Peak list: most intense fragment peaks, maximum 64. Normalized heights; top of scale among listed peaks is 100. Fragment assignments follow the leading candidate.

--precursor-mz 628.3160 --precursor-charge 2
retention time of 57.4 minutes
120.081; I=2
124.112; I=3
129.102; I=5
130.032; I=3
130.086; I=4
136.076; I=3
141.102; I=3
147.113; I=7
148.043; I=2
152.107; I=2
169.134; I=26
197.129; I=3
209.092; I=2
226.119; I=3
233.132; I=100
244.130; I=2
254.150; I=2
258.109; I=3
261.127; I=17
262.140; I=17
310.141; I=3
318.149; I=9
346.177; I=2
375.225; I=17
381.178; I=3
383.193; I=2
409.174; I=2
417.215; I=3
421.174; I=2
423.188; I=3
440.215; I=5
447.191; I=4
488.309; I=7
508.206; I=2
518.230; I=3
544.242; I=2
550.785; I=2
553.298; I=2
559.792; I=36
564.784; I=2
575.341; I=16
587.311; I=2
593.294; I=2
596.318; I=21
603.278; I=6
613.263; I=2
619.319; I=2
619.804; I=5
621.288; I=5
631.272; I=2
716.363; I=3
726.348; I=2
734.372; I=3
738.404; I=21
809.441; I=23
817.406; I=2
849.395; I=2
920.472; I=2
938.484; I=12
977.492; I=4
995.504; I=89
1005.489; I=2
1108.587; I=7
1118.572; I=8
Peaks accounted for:
147.113	y1 +K
262.140	y2 +D
375.225	y3 +I
488.309	y4 +I
575.341	y5 +S
738.404	y6 +Y
809.441	y7 +A
938.484	y8 +E
995.504	y9 +G
1108.587	y10 +I
261.127	b2 +M(ox)I
318.149	b3 +G
447.191	b4 +E
518.230	b5 +A
129.102	y1-H2O
130.086	y1-NH3
244.130	y2-H2O
920.472	y8-H2O
977.492	y9-H2O
197.129	b2-CH4SO
254.150	b3-CH4SO
383.193	b4-CH4SO
817.406	b8-CH4SO
233.132	a2
596.318	p-CH4SO²⁺
619.804	p-NH3²⁺
258.109	int. GEA
421.174	int. GEAY
136.076	Y immonium
Peptide: M(ox)IGEAYSIIDK [very strong]
Formula: C55H90N12O19S
Calculated mass: 1254.6166 Da
Mass error: +0.7 ppm
Share of listed intensity explained: 73%
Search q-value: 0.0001
From protein: Small ribosomal subunit protein bS20c (KIW84_044232, A0A9D5AVR1)
Neutral mass: 1254.617 Da

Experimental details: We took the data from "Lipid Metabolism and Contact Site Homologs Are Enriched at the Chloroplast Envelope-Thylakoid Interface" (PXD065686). Source species: Lathyrus oleraceus. Conditions of this sample: material: chloroplast membrane fraction; extract: sucrose gradient membrane fraction, in-gel tryptic digest. Peptides were generated by digestion with trypsin. MS/MS acquired on Orbitrap Eclipse.